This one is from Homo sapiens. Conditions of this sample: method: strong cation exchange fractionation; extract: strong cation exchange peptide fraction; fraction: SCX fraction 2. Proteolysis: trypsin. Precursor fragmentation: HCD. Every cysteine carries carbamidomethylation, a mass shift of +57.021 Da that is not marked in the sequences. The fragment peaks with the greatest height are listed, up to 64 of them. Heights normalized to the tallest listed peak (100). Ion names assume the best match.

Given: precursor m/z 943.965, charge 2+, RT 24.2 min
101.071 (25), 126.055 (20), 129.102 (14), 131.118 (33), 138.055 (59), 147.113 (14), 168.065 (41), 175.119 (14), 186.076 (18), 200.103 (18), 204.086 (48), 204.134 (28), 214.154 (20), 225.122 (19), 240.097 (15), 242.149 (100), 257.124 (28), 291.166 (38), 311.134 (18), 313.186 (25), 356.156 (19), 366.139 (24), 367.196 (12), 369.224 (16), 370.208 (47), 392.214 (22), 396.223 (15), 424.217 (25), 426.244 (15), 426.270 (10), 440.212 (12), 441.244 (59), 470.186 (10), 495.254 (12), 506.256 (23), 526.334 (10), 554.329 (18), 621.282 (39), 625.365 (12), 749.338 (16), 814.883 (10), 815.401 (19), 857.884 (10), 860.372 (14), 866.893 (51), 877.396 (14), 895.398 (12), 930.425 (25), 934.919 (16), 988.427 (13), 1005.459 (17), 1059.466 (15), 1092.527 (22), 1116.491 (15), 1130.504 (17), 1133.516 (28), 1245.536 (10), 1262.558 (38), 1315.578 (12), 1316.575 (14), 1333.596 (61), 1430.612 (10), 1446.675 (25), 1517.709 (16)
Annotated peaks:
242.15: b2
1333.60: y12
441.24: b4
370.21: b3
621.28: y6
1262.56: y11
291.17: y3
257.12: internal QQ
204.13: y2
1133.52: y10
313.19: internal QAL
101.07: immonium Q
424.22: b4-NH3
1446.68: y13
506.26: y5
392.21: y4
214.15: a2
225.12: b2-NH3
554.33: b5
200.10: internal QA
1005.46: y9
1517.71: y14
749.34: y7
1116.49: y10-NH3
129.10: y1-H2O
1316.58: y12-NH3
147.11: y1
877.40: y8
860.37: y8-NH3
988.43: y9-NH3
625.37: b6
1315.58: y12-H2O
1245.54: y11-NH3
814.88: y15-NH3^2
526.33: a5
Top candidate: LQQALAEQQQQN[Deamidated]NTSGK [95%]
Calculated monoisotopic mass: 1885.9130 Da
Explained intensity: 59%
Protein's organism: Homo sapiens
Precursor neutral mass: 1885.915 Da